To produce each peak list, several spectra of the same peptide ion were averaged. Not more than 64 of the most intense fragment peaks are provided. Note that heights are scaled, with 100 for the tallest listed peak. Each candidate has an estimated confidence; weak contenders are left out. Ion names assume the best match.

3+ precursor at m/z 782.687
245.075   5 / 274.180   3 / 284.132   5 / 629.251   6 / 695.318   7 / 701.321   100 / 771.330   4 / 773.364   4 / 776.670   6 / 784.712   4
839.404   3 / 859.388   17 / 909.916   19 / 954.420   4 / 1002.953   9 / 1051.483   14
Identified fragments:
- 274.180: y2+
- 839.404: y7+
- 954.420: y8+
- 773.364: y15++
- 859.388: y17++
- 909.916: y18++
- 1002.953: y19++
- 1051.483: y20++
- 701.321: y20+++
- 245.075: b2+
- 629.251: b5+
- 776.670: precursor-H2O+++
- 284.132: int. PW
First choice: DEPWTGDAAAVAAHDMFTADVR
Confidence in the match: probable, 90%
Molecular formula: C101H148N28O35S; Theoretical neutral mass: 2345.0383 Da; Backbone bonds with an ion: 8 of 21; Stretches of unproven order: D1-E2, G6-D7, A8-H14, M16-D20, V21-R22

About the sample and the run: The origin of the sample is Zea mays. Ions fragmented via CID.